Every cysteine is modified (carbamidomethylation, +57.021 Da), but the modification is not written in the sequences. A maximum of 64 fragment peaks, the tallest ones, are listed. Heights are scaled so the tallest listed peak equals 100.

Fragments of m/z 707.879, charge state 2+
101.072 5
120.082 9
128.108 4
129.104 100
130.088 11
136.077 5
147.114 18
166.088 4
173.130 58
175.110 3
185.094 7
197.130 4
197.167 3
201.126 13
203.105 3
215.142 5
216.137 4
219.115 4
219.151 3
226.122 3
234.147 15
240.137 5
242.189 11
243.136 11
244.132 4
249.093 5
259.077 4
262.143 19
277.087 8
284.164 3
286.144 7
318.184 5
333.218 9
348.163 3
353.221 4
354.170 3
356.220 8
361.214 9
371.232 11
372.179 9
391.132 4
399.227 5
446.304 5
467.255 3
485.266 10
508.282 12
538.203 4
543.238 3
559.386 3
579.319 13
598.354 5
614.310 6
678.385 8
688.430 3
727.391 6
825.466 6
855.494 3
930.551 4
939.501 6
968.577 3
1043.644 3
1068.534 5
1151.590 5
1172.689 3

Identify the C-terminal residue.
Lysine (K).

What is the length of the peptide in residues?
11 residues long.

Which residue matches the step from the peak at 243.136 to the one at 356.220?
Here the gap is 113.084, a match for leucine or isoleucine (L/I) with its residue mass of 113.084.

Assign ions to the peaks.
120.082 imm F, 129.104 y1-H2O, 130.088 y1-NH3, 147.114 y1, 215.142 a2, 226.122 b2-NH3, 243.136 b2, 356.220 b3, 485.266 b4-H2O, 678.385 y5, 825.466 y6

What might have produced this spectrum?
KNLM(ox)SFRDLFK
Estimated confidence: confident
Lower-ranked matches: none close

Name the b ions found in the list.
b2 and b3.

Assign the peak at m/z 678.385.
m/z 678.385 is y5: the last 5 residues (RDLFK), charge 1+.

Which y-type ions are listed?
y1, y5 and y6.